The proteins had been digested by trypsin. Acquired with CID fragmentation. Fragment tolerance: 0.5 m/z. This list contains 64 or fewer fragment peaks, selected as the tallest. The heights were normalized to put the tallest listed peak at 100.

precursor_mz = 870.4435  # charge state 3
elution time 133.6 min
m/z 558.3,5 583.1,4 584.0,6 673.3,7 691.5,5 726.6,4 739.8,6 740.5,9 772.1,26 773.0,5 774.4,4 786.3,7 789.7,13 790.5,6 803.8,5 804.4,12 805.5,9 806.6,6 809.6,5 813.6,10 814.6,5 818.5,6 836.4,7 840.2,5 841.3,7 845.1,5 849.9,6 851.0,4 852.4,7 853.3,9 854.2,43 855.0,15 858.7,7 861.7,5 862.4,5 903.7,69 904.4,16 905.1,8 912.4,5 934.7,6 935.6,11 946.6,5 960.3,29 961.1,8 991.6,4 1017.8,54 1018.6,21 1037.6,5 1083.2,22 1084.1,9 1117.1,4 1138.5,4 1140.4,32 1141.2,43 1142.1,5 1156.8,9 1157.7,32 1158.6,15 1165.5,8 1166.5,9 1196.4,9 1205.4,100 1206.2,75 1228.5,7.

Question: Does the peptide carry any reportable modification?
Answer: No, none to report.

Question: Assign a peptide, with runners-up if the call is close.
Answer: SIEDMDIVEVNEAFAPQYLAVKK
Reliability: near certain
Other contenders: none close

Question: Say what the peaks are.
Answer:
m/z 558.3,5[?] 583.1,4[?] 584.0,6[?] 673.3,7[?] 691.5,5[b6] 726.6,4[?] 739.8,6[?] 740.5,9[?] 772.1,26[?] 773.0,5[?] 774.4,4[?] 786.3,7[?] 789.7,13[y14^2] 790.5,6[?] 803.8,5[?] 804.4,12[b7] 805.5,9[?] 806.6,6[?] 809.6,5[?] 813.6,10[?] 814.6,5[?] 818.5,6[?] 836.4,7[?] 840.2,5[?] 841.3,7[?] 845.1,5[?] 849.9,6[?] 851.0,4[?] 852.4,7[?] 853.3,9[?] 854.2,43[y15^2] 855.0,15[?] 858.7,7[?] 861.7,5[?] 862.4,5[?] 903.7,69[y16^2 or b8] 904.4,16[?] 905.1,8[?] 912.4,5[?] 934.7,6[?] 935.6,11[?] 946.6,5[y8] 960.3,29[y17^2] 961.1,8[?] 991.6,4[?] 1017.8,54[y9 or y18^2] 1018.6,21[?] 1037.6,5[?] 1083.2,22[y19^2 or b19^2] 1084.1,9[?] 1117.1,4[?] 1138.5,4[?] 1140.4,32[y20^2] 1141.2,43[?] 1142.1,5[?] 1156.8,9[?] 1157.7,32[?] 1158.6,15[?] 1165.5,8[?] 1166.5,9[?] 1196.4,9[y21-H2O^2] 1205.4,100[y21^2] 1206.2,75[?] 1228.5,7[?].

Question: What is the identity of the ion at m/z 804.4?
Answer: The ion at m/z 804.4 is b7, corresponding to the first 7 residues (SIEDMDI), charge 1+.

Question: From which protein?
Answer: 3-ketoacyl-CoA thiolase, mitochondrial (CGI_10002160, K1PF60), residues 318 to 340 (shared; other genes: 6).

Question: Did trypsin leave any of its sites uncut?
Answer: After K22; 1 in total.